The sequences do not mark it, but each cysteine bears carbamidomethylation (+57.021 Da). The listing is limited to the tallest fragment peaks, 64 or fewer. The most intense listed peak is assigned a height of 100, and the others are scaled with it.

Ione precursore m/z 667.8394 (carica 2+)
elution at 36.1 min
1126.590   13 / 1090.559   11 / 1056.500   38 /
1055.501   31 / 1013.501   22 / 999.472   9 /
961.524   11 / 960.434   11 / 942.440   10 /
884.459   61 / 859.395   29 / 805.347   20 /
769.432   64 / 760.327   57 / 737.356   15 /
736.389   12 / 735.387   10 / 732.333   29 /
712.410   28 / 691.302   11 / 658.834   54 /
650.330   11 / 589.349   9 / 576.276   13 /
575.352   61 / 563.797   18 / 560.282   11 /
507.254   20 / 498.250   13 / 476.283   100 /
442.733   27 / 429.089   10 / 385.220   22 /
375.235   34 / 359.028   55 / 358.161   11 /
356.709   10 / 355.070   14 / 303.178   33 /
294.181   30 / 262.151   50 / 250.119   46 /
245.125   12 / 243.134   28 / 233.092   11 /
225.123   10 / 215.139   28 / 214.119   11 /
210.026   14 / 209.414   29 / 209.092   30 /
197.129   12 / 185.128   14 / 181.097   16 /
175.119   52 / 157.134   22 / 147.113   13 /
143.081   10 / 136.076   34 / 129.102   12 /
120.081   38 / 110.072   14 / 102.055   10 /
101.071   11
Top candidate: [Gln->pyro-Glu]-QPLEDGHVTISR
Conf.: near certain
PTMs: cyclisation to pyroglutamate on the N-terminus
Elemental formula: C57H91N17O20
Calculated monoisotopic mass: 1333.6626 Da
Precursor mass error: +1.2 ppm
Share of listed intensity explained: 66%
Taxon: Synechocystis sp.
Measured neutral mass: 1333.664 Da
Peak identities:
- immonium Q, 101.071
- immonium E, 102.055
- immonium H, 110.072
- y1, 175.119
- a2, 181.097
- internal TI-H2O, 197.129
- b2, 209.092
- internal TI, 215.139
- internal LE-H2O, 225.123
- internal LE, 243.134
- y2-NH3, 245.125
- y2, 262.151
- a3, 294.181
- y6²⁺, 356.709
- internal LED, 358.161
- y3, 375.235
- y7²⁺, 385.220
- y8²⁺, 442.733
- y4, 476.283
- y9-H2O²⁺, 498.250
- y9²⁺, 507.254
- y10²⁺, 563.797
- y5, 575.352
- precursor-H2O²⁺, 658.834
- y6, 712.410
- a7, 732.333
- b7, 760.327
- y7, 769.432
- b8, 859.395
- y8, 884.459
- b9-H2O, 942.440
- b9, 960.434
- y9, 1013.501
- b10-NH3, 1056.500
- y10, 1126.590

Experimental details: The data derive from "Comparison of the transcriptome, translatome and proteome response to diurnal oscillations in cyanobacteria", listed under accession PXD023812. Sample origin: Synechocystis sp. PCC 6803 substr. GT-I. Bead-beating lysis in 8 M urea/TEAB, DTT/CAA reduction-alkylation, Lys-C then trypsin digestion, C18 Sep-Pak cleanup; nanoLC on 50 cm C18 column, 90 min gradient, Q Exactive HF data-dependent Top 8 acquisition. Sample conditions: strain: PCC 6803 substrain GT-I; material: cells; medium: BG-11; setting: turbidostat photobioreactor, artificial day-night light regime, 7% CO2. The peptides come from proteins digested with trypsin. Fragment spectra were generated by HCD and measured on Q Exactive HF.